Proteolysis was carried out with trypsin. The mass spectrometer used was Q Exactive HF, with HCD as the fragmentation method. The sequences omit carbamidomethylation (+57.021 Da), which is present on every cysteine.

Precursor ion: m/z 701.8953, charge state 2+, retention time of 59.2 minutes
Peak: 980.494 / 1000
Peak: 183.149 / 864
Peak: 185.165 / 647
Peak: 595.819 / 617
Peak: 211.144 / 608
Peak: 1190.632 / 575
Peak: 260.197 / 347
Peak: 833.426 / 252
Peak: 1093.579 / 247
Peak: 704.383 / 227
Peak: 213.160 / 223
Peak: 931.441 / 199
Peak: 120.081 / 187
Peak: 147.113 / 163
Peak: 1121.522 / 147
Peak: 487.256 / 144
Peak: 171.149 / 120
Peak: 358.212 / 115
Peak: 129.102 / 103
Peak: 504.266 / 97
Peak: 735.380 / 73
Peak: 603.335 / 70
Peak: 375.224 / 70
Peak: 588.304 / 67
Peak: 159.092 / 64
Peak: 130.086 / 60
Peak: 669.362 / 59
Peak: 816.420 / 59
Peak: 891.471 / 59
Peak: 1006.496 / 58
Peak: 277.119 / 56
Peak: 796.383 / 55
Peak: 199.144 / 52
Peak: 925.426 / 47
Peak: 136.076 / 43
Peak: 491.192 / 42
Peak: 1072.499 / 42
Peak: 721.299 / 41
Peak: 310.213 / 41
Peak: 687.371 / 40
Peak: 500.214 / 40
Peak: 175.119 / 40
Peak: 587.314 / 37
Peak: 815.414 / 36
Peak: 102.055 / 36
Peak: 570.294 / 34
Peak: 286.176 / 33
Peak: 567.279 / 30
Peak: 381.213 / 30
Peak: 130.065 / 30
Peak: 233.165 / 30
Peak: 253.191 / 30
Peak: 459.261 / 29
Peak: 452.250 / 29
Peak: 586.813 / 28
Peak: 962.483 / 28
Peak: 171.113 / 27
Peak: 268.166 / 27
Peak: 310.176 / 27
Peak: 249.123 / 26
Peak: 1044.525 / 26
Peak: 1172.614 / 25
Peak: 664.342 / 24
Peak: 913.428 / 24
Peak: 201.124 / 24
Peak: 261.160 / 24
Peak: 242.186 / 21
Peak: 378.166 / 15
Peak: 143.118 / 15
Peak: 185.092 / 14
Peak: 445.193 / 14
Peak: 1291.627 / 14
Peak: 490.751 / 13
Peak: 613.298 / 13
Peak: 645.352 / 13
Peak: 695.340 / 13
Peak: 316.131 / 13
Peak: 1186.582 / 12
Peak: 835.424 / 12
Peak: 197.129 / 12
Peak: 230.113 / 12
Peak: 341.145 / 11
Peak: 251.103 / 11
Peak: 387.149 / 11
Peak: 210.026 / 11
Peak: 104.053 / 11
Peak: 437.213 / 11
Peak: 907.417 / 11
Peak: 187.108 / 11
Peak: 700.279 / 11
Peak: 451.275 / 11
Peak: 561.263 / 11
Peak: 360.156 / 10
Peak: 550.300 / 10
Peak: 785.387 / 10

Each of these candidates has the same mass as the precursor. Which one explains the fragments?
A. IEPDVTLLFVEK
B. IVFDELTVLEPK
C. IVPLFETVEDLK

C fits best.

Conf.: 99%
Marked peaks: 147.113 (y1), 260.197 (y2), 375.224 (y3), 504.266 (y4), 603.335 (y5), 704.383 (y6), 833.426 (y7), 980.494 (y8), 490.751 (y8^2), 1093.579 (y9), 1190.632 (y10), 595.819 (y10^2), 645.352 (y11^2), 213.160 (b2), 310.213 (b3), 129.102 (y1-H2O), 130.086 (y1-NH3), 242.186 (y2-H2O), 815.414 (y7-H2O), 962.483 (y8-H2O), 1172.614 (y10-H2O), 586.813 (y10-H2O^2), 185.165 (a2), 183.149 (internal PL-CO), 197.129 (internal VP), 201.124 (internal TV), 211.144 (internal PL), 233.165 (internal LF-CO), 249.123 (internal FE-CO), 261.160 (internal LF), 277.119 (internal FE), 358.212 (internal PLF), 360.156 (internal FET-H2O), 378.166 (internal FET), 445.193 (internal TVED), 487.256 (internal PLFE), 588.304 (internal PLFET), 687.371 (internal PLFETV), 102.055 (immonium E), 120.081 (immonium F), 587.314 (y10-H2O^2 13C)